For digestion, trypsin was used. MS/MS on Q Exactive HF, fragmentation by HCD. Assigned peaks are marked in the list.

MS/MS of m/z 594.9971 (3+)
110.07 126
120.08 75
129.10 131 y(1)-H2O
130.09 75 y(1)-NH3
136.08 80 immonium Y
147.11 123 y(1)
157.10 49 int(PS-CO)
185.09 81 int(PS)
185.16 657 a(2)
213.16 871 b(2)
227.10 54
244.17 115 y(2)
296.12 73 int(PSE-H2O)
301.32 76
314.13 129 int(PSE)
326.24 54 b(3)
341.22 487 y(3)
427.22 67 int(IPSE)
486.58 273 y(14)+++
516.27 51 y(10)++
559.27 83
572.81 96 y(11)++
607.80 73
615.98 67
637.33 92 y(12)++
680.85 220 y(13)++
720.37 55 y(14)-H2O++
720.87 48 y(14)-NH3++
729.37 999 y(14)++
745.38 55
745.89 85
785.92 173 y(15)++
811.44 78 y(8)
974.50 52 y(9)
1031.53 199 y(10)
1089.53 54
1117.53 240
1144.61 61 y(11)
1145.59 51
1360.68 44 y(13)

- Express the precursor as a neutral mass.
  1781.969 Da; that is (m/z − 1.00728) times 3.

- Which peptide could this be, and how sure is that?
  LVIPSELGYGERGAPPK
Conf.: secure, 99%